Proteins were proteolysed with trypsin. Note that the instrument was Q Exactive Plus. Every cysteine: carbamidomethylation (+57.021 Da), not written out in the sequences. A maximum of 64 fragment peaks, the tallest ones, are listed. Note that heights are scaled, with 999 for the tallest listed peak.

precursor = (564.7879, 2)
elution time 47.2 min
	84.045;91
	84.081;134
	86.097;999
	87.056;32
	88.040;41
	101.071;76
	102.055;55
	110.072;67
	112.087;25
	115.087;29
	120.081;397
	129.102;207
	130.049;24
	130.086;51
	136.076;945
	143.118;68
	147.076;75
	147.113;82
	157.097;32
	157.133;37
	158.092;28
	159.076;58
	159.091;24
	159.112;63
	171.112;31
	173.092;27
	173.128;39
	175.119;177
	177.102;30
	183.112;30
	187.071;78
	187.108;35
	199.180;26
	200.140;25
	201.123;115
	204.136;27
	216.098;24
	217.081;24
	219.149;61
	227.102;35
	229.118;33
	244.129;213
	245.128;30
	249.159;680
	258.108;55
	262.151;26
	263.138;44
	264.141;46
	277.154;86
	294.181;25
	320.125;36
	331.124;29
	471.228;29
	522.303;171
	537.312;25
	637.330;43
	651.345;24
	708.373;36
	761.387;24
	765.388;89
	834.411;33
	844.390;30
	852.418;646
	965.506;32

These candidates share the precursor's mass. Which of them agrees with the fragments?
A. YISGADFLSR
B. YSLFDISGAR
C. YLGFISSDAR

Chosen: A (YISGADFLSR). Matching b and y ions: 9 for A, 3 for B and 4 for C.

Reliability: 0.99
Fragment ions: 86.097 (imm L/I), 136.076 (imm Y), 249.159 (a2+), 852.418 (y8+), 120.081 (imm F), 175.119 (y1+), 522.303 (y4+), 201.123 (int IS), 765.388 (y7+), 277.154 (b2+), 187.071 (int AD), 159.076 (int AD-CO), 637.330 (y5+), 88.040 (imm D), 173.128 (int IS-CO), 708.373 (y6+), 834.411 (y8-H2O+), 965.506 (y9+), 183.112 (int IS-H2O), 331.124 (int SGAD), 158.092 (y1-NH3+), 262.151 (y2+), 112.087 (imm R-NH3), 216.098 (int SGA)